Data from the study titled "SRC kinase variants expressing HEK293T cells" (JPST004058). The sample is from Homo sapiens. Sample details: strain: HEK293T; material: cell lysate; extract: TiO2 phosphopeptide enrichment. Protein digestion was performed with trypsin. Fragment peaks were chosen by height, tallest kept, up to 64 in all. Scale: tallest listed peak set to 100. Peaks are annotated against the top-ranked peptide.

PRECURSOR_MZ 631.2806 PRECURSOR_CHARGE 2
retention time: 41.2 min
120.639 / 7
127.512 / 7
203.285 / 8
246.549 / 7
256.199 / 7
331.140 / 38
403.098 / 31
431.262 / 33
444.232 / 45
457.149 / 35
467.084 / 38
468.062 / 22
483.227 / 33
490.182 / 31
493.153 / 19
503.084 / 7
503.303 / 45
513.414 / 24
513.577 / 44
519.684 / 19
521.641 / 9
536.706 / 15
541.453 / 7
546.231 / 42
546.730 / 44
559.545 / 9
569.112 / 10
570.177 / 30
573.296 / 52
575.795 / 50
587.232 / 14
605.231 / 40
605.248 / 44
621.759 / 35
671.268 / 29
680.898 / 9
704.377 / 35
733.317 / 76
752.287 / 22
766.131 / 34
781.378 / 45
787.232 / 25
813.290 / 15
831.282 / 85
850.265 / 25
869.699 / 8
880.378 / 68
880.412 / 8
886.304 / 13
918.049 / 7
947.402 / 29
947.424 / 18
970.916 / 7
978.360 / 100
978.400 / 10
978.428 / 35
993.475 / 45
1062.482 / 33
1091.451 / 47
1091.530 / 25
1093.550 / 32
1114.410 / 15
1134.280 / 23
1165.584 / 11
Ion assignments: 671.27 = y5; 831.28 = y6 +C(cam); 978.36 = y7 +F; 1091.45 = y8 +L; 546.23 = y8++; 431.26 = b4; 704.38 = b6 +C(cam)L; 733.32 = y6-H3PO4; 813.29 = y6-H2O; 880.38 = y7-H3PO4; 993.48 = y8-H3PO4; 573.30 = b5-H2O; 256.20 = a3; 546.73 = y8++ isotope
Candidates:
  AVLFC(cam)LS(ph)EDK 0.99
Modified residues: carbamidomethylation on C5 and phosphorylation on S7; Theoretical neutral mass: 1260.5461 Da; Error: +0.4 ppm; Bonds covered: 5 of 9; Protein match: Cofilin-1 (CFL1, P23528); Residues: 35-44; Observed mass: 1260.547 Da; Residues the ladder does not order: A1-V2, S7-K10